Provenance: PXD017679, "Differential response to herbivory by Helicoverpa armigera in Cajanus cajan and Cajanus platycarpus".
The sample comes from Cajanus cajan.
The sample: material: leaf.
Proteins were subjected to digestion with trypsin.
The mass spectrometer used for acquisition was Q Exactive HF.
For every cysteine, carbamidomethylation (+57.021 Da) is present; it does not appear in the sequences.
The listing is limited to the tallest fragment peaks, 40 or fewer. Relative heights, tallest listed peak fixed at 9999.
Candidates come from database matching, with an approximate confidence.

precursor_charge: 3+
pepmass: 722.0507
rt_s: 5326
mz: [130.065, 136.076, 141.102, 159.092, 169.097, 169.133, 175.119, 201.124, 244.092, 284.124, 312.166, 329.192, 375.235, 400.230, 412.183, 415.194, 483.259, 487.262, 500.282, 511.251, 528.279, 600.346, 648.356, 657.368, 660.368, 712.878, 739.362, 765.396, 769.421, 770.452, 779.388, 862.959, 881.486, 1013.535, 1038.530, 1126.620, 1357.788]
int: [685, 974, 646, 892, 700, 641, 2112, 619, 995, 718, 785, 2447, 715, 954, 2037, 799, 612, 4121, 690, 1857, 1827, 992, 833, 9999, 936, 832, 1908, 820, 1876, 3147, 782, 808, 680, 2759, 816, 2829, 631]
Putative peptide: GNKDIPADQVLDQLGLSAPGR
How sure: 99%
Chemical formula: C92H154N28O32 | Monoisotopic mass: 2163.1284 Da | Precursor mass error: +0.9 ppm | Cleavages seen: 11 of 20 | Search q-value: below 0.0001 | Protein: Protein transport protein SEC23 (KK1_019844, A0A151U8Q8) | Observed mass: 2163.130 Da
Ion assignments: y(1) +R (175.119), y(3) +PG (329.192), y(4) +A (400.230), y(5) +S (487.262), y(6) +L (600.346), y(7) +G (657.368), y(8) +L (770.452), y(10) +DQ (1013.535), y(11) +L (1126.620), b(4) (415.194), b(5) +I (528.279), b(10) (1038.530), y(3)-NH3 (312.166), y(9)-NH3 (881.486), b(5)-NH3 (511.251), a(5) (500.282), int PA-CO (141.102), int PA (169.097), int LS (201.124), int DQ (244.092), int PAD (284.124), int PADQ (412.183)